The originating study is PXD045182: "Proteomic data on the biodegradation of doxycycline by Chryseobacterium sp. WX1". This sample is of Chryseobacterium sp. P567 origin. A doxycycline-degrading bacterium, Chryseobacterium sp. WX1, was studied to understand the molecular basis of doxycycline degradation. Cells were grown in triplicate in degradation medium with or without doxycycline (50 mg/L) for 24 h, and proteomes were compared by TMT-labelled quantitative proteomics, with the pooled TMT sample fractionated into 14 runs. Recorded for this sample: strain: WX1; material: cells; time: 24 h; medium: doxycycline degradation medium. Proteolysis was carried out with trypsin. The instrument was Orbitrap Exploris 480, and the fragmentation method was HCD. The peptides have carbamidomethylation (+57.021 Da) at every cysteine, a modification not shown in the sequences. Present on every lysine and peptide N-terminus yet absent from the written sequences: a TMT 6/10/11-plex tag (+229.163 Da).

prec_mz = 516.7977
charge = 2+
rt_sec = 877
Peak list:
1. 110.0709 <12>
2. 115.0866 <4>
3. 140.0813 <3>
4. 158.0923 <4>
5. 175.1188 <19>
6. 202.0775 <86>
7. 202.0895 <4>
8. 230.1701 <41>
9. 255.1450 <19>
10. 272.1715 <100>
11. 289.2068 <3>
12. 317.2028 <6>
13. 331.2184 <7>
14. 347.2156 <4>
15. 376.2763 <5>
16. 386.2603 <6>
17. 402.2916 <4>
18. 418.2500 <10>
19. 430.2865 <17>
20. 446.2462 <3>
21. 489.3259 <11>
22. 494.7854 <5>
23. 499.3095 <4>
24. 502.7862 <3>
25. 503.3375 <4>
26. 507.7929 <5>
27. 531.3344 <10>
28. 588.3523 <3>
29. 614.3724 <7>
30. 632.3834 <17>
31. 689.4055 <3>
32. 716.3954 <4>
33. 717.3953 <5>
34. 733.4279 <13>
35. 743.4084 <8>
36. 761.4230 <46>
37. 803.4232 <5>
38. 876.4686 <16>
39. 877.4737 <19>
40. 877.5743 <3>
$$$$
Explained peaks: y1+ +R (175.1188), y2+ +P (272.1715), y6+ (716.3954), b1+ +S (317.2028), b2+ +T (418.2500), b3+ +L (531.3344), b4+ +T (632.3834), b5+ +E (761.4230), y1-NH3+ (158.0923), y2-NH3+ (255.1450), b4-H2O+ (614.3724), b5-H2O+ (743.4084), a1+ (289.2068), a3+ (503.3375), a5+ (733.4279), precursor-H2O++ (507.7929), tag ion (230.1701)
Proposed peptide: STLTEPR
Chance of being right: 50%
Runners-up: STITEPR (confidence 50%)
Precursor neutral mass: 1031.581 Da